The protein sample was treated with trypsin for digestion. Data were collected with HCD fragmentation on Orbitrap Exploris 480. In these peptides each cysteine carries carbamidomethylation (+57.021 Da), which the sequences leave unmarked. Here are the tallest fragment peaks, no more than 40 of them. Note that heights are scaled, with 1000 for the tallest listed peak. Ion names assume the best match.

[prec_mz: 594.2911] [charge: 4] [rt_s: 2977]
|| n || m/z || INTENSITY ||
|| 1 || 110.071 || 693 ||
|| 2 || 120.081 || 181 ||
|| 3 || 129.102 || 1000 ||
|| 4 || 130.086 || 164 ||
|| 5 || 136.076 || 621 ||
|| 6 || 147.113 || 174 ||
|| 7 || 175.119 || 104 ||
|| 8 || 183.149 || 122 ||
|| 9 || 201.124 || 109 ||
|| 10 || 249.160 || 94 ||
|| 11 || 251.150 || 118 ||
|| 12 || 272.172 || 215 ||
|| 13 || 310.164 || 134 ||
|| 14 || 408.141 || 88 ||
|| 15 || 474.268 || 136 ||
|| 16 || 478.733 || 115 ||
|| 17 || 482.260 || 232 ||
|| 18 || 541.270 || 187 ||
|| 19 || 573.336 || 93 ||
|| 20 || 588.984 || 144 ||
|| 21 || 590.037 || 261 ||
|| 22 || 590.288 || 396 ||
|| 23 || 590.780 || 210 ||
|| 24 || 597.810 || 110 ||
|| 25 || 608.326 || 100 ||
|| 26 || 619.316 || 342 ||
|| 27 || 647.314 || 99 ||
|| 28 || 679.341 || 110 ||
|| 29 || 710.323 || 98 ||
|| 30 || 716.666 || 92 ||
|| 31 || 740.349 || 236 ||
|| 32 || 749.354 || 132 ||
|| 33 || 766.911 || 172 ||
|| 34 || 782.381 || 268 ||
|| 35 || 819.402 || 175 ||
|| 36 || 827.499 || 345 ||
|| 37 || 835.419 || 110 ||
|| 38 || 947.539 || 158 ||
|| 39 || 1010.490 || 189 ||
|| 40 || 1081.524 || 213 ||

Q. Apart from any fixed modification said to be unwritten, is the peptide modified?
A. No modification to report.

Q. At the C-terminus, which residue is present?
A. Lysine (K)

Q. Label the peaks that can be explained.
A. 147.113 = y1+ | 482.260 = y4+ | 619.316 = y5+ | 310.164 = y5++ | 782.381 = y6+ | 1010.490 = y8+ | 1081.524 = y9+ | 541.270 = y9++ | 597.810 = y10++ | 679.341 = y11++ | 749.354 = y18+++ | 647.314 = b10++ | 740.349 = b12++ | 129.102 = y1-H2O+ | 130.086 = y1-NH3+ | 590.037 = parent-NH3++++ | 408.141 = int DEY | 110.071 = Imm-H | 120.081 = Imm-F | 136.076 = Imm-Y | 590.288 = parent-NH3++++ isotope

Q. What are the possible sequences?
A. KVEQCKDEYLADLYHFSTK
Estimated confidence: 99%

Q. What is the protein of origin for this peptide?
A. SH3 domain-binding protein 1 (Sh3bp1, P55194), residues 201 to 219 (other genes whose proteins hold it: 1).

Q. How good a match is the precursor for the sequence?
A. Calculation gives m/z 594.2901, hence an error of +1.8 ppm.